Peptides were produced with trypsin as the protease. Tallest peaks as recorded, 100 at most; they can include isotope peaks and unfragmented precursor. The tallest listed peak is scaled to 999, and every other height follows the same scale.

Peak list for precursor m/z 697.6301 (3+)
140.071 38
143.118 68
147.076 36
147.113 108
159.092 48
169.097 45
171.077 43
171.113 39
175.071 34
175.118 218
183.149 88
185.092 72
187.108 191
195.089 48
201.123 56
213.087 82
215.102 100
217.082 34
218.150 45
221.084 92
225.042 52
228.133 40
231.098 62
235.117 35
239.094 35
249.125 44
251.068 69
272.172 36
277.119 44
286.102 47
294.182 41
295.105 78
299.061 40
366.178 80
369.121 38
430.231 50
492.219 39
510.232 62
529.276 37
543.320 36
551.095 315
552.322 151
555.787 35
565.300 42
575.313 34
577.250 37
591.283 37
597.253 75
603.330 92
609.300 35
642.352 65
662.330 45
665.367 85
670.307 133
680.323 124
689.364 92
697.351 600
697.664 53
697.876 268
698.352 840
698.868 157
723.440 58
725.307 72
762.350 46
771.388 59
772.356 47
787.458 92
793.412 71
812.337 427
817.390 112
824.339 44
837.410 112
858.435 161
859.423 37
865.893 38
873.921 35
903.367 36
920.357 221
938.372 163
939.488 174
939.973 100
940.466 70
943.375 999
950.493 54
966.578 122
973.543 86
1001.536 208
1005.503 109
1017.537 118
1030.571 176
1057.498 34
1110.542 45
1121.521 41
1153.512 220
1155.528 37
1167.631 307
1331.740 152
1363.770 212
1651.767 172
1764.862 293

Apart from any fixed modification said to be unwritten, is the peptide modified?
Yes. Modification(s): carbamidomethylation on C4 and carbamidomethylation on C14.

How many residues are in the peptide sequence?
17 residues.

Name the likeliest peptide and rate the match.
ETMC[Carbamidomethyl]SSKNPIMSQC[Carbamidomethyl]FDR (confidence 99%)

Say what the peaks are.
y1: 175.118
y4: 597.253
y5: 725.307
y6: 812.337
y7: 943.375
y9: 1153.512
y9++: 577.250
b2: 231.098
b7: 824.339
b8: 938.372
b2-H2O: 213.087
b8-H2O: 920.357

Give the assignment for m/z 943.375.
Peak at m/z 943.375, assigned y7: the last 7 residues (MSQCFDR), charge 1+.

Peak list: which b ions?
b2, b7 and b8.